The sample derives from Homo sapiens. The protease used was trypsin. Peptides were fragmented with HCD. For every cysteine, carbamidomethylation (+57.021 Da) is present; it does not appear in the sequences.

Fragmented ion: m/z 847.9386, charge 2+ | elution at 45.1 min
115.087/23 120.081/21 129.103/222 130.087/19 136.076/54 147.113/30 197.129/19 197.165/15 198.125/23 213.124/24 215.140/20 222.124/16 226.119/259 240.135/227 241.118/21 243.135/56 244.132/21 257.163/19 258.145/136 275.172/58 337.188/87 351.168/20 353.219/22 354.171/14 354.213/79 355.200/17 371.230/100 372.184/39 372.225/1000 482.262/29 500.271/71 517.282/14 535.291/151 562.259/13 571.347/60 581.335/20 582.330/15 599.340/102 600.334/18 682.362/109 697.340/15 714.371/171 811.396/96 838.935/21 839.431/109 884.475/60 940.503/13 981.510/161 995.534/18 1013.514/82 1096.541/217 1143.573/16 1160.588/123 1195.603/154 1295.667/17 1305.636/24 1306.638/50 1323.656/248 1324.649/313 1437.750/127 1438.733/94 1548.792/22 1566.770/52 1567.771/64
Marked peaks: y1 at 147.113; y2 at 275.172; y3 at 372.225; y4 at 535.291; y5 at 682.362; y6 at 811.396; y8 at 981.510; y9 at 1096.541; y10 at 1195.603; y11 at 1324.649; y12 at 1437.750; y13 at 1566.770; b2 at 258.145; b3 at 371.230; b4 at 500.271; b5 at 599.340; b6 at 714.371; b8 at 884.475; b9 at 1013.514; b10 at 1160.588; b11 at 1323.656; y1-H2O at 129.103; y1-NH3 at 130.087; y2-H2O at 257.163; y3-H2O at 354.213; y3-NH3 at 355.200; y4-H2O at 517.282; b2-H2O at 240.135; b2-NH3 at 241.118; b3-H2O at 353.219; b4-H2O at 482.262; b5-H2O at 581.335; b6-NH3 at 697.340; b10-NH3 at 1143.573; b11-H2O at 1305.636; b11-NH3 at 1306.638; a5 at 571.347; parent-H2O^2 at 838.935; parent-NH3^2 at 839.431; int PQ-CO at 198.125; int EL-CO at 215.140; int PQ at 226.119; int EL at 243.135; F immonium at 120.081; Y immonium at 136.076; y13 isotope at 1567.771
Assignment: KELEVN[+0.9840]GIEFYPQK
Confidence: confident, 99%
Monoisotopic mass: 1693.8563 Da
Intensity explained: 91%
Taxon: Homo sapiens
Order not shown by the fragments: G7-I8